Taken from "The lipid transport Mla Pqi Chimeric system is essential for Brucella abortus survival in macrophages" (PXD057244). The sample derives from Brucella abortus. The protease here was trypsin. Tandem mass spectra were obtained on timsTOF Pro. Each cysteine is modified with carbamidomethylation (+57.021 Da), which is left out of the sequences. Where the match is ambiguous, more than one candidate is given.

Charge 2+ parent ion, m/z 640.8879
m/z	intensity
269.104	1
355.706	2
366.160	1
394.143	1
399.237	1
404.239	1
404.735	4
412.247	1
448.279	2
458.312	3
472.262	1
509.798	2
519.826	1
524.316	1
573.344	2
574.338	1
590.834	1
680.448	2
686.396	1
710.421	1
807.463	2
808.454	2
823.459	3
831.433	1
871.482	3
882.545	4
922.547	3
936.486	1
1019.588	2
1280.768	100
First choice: LERPLVDVLAR
Certainty: 90%
Not ruled out: none in contention
Mods: none
Precursor mass error: +0.0 ppm
Intensity explained: 78%
Bond coverage: 5 of 10
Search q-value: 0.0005
From protein: DNA polymerase I (polA, Q57FP8)
Organism: Brucella abortus
Precursor neutral mass: 1279.761 Da
Residues whose order the peaks leave open: L1-E2, P4-V6, L9-R11
Identified fragments:
458.31	y4
573.34	y5
882.55	y8
519.83	y9++
399.24	b3
823.46	b7
922.55	b8
509.80	b9-NH3++
1280.77	precursor